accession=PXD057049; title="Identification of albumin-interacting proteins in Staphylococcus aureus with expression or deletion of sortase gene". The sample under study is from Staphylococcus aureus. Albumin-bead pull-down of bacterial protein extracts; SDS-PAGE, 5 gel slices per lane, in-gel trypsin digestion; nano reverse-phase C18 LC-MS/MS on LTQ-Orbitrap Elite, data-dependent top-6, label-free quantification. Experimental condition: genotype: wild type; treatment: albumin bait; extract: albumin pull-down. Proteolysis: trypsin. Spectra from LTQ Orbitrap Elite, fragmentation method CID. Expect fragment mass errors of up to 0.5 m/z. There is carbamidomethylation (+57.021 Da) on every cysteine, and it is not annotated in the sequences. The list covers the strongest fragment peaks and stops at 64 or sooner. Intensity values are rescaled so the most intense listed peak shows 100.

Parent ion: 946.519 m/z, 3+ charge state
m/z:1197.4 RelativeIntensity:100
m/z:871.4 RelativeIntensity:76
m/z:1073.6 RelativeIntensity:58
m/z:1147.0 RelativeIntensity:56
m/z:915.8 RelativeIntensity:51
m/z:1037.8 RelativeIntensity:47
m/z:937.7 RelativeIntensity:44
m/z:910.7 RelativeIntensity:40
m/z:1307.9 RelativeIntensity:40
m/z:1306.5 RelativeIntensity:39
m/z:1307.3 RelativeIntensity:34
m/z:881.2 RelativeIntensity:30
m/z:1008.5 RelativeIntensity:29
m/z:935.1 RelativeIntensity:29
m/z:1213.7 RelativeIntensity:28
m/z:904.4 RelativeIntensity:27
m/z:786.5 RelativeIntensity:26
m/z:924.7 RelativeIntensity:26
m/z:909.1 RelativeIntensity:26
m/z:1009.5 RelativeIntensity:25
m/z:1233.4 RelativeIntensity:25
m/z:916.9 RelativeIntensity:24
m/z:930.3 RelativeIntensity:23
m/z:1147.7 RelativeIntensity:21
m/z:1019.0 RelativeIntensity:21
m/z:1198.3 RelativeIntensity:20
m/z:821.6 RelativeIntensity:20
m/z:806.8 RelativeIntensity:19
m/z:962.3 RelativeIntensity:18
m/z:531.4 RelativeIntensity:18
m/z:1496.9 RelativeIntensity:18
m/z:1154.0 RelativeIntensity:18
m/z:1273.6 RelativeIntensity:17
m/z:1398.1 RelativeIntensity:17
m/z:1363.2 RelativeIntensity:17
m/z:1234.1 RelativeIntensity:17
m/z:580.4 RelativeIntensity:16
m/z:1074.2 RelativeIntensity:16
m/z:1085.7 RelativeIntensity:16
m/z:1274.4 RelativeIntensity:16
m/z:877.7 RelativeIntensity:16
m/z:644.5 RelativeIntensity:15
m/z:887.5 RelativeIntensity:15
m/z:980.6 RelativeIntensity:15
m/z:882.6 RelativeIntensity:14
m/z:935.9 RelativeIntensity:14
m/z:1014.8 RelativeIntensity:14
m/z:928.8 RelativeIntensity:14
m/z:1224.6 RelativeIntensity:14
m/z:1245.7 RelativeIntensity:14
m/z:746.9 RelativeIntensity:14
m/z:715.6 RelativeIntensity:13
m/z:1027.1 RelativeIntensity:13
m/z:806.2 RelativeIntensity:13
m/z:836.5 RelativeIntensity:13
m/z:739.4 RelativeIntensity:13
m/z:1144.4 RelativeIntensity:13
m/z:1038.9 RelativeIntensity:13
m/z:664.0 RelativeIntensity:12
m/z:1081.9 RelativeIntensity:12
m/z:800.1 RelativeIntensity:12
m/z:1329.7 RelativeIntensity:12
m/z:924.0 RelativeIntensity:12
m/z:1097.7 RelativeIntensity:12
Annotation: 531.4 y4, 644.5 y5 +I, 715.6 y6 +A, 786.5 y7 +A, 915.8 y8 +E, 1085.7 y10 +AV, 1213.7 y11 +Q, 1037.8 y18^2, 1073.6 y19^2 +A, 1147.0 y20^2 +F, 1197.4 y21^2 +T, 1306.5 y23^2 +FA, 871.4 y23^3, 909.1 y24^3 +I, 1496.9 b13, 962.3 b17^2, 1097.7 b20^2 +EAA, 1154.0 b21^2 +I, 916.9 y8 M+1
Sequences that fit: {"IIFATFASNIYRVQQAVEAAIKNNR": "very high, 99%"}
Mods: none
Elemental formula: C128H205N37O36
Matched intensity: 43%
Backbone bonds with an ion: 14 of 24
Precursor neutral mass: 2836.535 Da
Residues the ladder does not order: F3-A4, S8-V13, A16-V17, K22-R25